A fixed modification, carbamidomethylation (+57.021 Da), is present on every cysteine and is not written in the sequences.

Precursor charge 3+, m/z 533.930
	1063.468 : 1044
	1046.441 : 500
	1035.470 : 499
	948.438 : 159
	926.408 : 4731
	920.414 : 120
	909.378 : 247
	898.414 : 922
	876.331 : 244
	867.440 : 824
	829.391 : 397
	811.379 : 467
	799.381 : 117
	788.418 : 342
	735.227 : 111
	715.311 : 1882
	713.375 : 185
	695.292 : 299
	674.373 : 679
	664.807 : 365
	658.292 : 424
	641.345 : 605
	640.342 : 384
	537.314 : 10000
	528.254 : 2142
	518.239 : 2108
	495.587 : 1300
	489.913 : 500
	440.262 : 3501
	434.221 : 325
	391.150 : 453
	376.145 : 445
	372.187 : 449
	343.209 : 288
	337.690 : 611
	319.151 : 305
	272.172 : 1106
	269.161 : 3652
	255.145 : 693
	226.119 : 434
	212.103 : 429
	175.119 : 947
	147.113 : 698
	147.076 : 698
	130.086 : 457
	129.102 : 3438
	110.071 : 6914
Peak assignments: 175.119 [y1], 272.172 [y2], 343.209 [y3], 440.262 [y4], 537.314 [y5], 269.161 [y5^2], 674.373 [y6], 337.690 [y6^2], 788.418 [y7], 495.587 [y16^3], 658.292 [b8], 715.311 [b9], 926.408 [b11], 1063.468 [b12], 664.807 [b15^2], 255.145 [y2-NH3], 909.378 [b11-NH3], 1046.441 [b12-NH3], 898.414 [a11], 1035.470 [a12], 528.254 [p-NH3^3], 212.103 [internal-PN], 110.071 [imm. H]
Best candidate: DGRGGGTGGPNHPPAPR - 99%
Modified residues: none
Molecular formula: C65H102N26O22
Theoretical neutral mass: 1598.7662 Da
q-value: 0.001
Protein match: Protein PRRC2A (PRRC2A, P48634)
Location: 1064-1080
Taxon: Homo sapiens

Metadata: Source organism: Homo sapiens. The digest was prepared with trypsin. Fragment ions were generated by HCD.